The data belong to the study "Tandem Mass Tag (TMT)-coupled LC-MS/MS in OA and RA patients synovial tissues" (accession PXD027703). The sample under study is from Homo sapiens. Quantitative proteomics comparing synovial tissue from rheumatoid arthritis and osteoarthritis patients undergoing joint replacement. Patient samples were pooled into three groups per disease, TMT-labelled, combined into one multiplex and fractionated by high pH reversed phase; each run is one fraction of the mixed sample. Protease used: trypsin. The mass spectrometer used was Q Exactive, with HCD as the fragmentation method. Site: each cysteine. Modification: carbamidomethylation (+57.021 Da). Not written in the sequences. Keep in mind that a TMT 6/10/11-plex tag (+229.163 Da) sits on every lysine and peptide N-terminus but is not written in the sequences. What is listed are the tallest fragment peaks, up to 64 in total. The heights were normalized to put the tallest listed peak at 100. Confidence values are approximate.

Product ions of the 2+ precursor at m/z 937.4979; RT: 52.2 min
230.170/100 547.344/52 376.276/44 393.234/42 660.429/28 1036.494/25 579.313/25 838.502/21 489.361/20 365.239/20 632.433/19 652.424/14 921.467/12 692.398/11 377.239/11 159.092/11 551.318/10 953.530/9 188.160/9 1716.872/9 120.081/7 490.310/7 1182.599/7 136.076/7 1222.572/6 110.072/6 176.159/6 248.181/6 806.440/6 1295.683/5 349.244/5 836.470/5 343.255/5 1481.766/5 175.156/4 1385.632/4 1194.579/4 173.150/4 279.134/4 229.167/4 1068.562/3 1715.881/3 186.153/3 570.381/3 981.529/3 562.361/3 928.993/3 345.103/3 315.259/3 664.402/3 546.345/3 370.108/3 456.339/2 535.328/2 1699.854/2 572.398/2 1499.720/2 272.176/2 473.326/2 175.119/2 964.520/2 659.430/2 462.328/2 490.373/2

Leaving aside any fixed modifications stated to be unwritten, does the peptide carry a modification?
No reportable modification.

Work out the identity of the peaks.
376.276 y1 | 489.361 y2 | 652.424 y3 | 838.502 y4 | 953.530 y5 | 1068.562 y6 | 1182.599 y7 | 1295.683 y8 | 1481.766 y9 | 393.234 b1 | 579.313 b2 | 692.398 b3 | 806.440 b4 | 921.467 b5 | 1036.494 b6 | 1222.572 b7 | 1385.632 b8 | 365.239 a1 | 551.318 a2 | 664.402 a3 | 1194.579 a7 | 928.993 parent-NH3^2 | 345.103 internal-NDD | 136.076 immonium Y | 159.092 immonium W | 230.170 whole tag

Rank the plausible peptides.
* YWLNDDWYLK 99%

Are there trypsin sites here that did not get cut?
There are none.